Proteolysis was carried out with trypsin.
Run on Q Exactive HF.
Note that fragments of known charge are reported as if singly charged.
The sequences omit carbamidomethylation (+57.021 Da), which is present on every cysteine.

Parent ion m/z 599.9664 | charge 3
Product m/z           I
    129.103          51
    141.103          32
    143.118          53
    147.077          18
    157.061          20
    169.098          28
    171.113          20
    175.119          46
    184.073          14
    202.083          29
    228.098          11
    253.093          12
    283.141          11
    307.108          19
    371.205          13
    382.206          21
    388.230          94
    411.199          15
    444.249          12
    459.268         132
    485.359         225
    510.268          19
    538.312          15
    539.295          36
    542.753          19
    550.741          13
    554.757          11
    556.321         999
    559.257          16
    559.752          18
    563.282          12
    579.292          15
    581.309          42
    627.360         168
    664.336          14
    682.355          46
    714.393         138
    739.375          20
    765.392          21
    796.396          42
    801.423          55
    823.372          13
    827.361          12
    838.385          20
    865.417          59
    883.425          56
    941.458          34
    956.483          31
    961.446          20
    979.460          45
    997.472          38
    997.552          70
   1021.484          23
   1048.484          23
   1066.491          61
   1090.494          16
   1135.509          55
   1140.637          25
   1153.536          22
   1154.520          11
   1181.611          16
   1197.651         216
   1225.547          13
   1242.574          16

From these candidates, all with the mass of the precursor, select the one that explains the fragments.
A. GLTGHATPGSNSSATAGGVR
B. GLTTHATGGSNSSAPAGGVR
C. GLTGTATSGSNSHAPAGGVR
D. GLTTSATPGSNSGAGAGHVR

B, peptide GLTTHATGGSNSSAPAGGVR.

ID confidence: 0.99
Identified fragments:
141.103,internal-AP-CO
143.118,a2
169.098,internal-AP
171.113,b2
175.119,y1
184.073,internal-SN-H2O
202.083,internal-SN
283.141,internal-PAGG
371.205,y4-NH3
388.230,y4
411.199,internal-TTHA
459.268,y5
510.268,b5
539.295,y6-NH3
542.753,b12^2
556.321,y6
581.309,b6
627.360,y7
682.355,b7
714.393,y8
739.375,b8
796.396,b9
801.423,y9
865.417,b10-H2O
883.425,b10
979.460,b11-H2O
997.472,b11
1066.491,b12-H2O
1153.536,b13-H2O
1154.520,b13-NH3
1225.547,b14-NH3
1242.574,b14